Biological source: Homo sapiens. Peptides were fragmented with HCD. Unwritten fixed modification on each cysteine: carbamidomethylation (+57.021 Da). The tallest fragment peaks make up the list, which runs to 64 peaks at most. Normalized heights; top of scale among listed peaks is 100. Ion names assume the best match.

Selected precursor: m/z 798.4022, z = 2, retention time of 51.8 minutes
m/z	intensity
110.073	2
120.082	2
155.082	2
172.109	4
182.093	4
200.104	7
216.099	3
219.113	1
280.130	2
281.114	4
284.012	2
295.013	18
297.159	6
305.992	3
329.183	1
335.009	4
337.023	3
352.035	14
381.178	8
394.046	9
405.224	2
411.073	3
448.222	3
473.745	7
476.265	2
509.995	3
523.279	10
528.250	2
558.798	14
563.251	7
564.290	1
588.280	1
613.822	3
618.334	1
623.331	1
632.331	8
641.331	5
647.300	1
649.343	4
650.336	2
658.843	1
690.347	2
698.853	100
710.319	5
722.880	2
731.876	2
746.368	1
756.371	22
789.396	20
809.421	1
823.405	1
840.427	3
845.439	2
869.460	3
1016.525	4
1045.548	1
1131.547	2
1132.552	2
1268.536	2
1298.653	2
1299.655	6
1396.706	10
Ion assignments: y2 (281.114); y5 (588.280); y7 (756.371); y8 (869.460); y9 (1016.525); y10 (1131.547); y12 (1299.655); y12++ (650.336); y13 (1396.706); y13++ (698.853); b2 (200.104); b3 (297.159); b8 (840.427); b14++ (731.876); y12-H2O++ (641.331); b2-H2O (182.093); b3-NH3 (280.130); b5-NH3 (448.222); b6-NH3 (563.251); b7-NH3 (710.319); b8-NH3 (823.405); b11-H2O++ (564.290); b12-H2O++ (613.822); b13-NH3 (1298.653); b13-H2O++ (649.343); b14-H2O++ (722.880); a2 (172.109); prec-H2O++ (789.396); internal AF (219.113); internal PPAD (381.178); internal PAHV (405.224); internal PAHVA (476.265); internal PPADF (528.250); internal PAHVAF (623.331); Imm-H (110.073); Imm-F (120.082); y10 isotope (1132.552)
Proposed peptide: QAPPADFIPAHVAFD - 0.99
Mods: none
Molecular formula: C75H106N18O21
Precursor error: +7.4 ppm
Backbone bonds with an ion: 9 of 14
Source protein: EF-hand domain-containing protein 1 (EFHC1, Q5JVL4)
Organism: Homo sapiens
Precursor neutral mass: 1594.790 Da